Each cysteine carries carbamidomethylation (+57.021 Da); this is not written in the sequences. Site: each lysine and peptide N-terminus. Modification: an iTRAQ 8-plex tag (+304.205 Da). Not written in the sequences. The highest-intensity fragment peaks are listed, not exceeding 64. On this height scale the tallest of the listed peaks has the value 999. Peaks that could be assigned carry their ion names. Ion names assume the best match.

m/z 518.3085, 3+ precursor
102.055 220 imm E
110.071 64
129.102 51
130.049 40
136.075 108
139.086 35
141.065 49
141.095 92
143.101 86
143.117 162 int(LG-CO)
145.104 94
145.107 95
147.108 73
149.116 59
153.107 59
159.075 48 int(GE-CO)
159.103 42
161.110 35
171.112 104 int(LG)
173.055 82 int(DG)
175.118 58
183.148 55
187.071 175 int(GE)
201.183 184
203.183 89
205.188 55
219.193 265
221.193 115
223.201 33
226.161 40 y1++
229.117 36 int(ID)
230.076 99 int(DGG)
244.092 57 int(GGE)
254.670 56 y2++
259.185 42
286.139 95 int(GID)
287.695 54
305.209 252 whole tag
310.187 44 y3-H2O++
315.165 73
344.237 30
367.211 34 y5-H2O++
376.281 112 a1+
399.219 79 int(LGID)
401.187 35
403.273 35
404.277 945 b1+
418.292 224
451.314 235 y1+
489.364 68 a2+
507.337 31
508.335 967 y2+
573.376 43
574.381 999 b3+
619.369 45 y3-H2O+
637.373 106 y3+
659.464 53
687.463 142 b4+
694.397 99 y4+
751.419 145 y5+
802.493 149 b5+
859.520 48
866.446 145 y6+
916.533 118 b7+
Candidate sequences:
- VLGIDGGEGK, 99%
Monoisotopic mass: 1551.9082 Da | Error: -2.9 ppm | From protein: Alcohol dehydrogenase 1 (ADH1, P00330) | Species: Saccharomyces cerevisiae

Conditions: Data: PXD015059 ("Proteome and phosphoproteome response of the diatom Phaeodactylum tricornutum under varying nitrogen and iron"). Sample origin: Phaeodactylum tricornutum. Sample details: material: cells. Enzyme: trypsin. Analysis was carried out on LTQ Orbitrap Velos.